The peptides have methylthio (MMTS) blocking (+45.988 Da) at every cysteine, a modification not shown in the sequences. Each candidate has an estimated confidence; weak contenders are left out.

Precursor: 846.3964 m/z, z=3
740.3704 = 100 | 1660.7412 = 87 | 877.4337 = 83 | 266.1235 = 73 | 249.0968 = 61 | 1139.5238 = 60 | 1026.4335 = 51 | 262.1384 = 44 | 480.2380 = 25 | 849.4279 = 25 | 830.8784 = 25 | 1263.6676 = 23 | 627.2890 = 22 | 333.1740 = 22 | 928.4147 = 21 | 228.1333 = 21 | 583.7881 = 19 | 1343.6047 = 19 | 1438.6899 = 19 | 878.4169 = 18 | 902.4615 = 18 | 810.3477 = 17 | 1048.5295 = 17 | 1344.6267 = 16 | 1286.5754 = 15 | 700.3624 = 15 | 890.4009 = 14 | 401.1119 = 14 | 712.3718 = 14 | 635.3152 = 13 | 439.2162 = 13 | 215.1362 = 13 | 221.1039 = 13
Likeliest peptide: HQVDFIHPGYGFLSENSEFADK - secure
Elemental formula: C116H161N29O36 | Theoretical neutral mass: 2536.1659 Da | Bonds covered: 12 of 21 | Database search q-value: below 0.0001 | Species: Saccharomyces cerevisiae | Residues whose order the peaks leave open: H1-Q2, V3-F5, P8-Y10, S14-E15, N16-E18, D21-K22
Assigned peaks: 262.14 y2; 333.17 y3; 480.24 y4; 810.35 y7; 1026.43 y9; 1139.52 y10; 1286.58 y11; 1343.60 y12; 1660.74 y15; 830.88 y15++; 266.12 b2; 627.29 b5; 740.37 b6; 877.43 b7; 439.22 b7++; 890.40 y16-H2O++; 249.10 b2-NH3; 712.37 a6; 849.43 a7; 228.13 int. QV; 635.32 int. PGYGFL

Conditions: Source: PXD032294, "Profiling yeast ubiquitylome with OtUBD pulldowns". Source species: Saccharomyces cerevisiae. Conditions of this sample: material: whole cell lysate, affinity pulldown eluate; medium: YPD; time: mid-exponential phase. Digestion protease: trypsin. Acquisition instrument: Q Exactive.